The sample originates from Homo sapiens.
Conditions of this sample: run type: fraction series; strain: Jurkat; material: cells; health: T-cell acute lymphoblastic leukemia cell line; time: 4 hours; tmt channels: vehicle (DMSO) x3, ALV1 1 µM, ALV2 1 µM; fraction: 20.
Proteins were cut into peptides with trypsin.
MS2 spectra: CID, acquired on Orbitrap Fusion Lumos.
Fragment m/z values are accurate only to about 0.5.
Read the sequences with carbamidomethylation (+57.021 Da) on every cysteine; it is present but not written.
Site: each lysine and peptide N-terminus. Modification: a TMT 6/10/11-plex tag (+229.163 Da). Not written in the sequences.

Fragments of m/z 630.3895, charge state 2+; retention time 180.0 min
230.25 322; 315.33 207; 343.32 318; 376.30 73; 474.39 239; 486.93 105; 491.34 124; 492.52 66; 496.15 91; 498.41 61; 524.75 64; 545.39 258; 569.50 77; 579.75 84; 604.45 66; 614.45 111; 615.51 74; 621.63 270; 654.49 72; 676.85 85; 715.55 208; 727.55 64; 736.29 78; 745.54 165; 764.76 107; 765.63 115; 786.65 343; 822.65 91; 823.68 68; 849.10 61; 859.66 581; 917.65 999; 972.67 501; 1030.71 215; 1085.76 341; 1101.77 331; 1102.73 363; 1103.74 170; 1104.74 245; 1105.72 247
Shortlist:
  IMASLNLLR (almost certain)
Modified residues: only the fixed ones
Molecular formula: C53[13C]4H103N14[15N]O14S
Monoisotopic mass: 1258.7634 Da
Explained intensity: 59%
Cleavages seen: 7 of 8
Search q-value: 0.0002
Source protein: Glomulin (GLMN, Q92990)
Location: 471-479
Species: Homo sapiens
Order not shown by the fragments: S4-L5
Peak annotations: {"a1": 315.33, "b1": 343.32, "b2": 474.39, "y4-NH3": 498.41, "b3": 545.39, "a4": 604.45, "b4-H2O": 614.45, "precursor-H2O(2+)": 621.63, "y6": 715.55, "b5-H2O": 727.55, "b5": 745.54, "y7": 786.65, "b6": 859.66, "y8": 917.65, "b7": 972.67, "b8": 1085.76}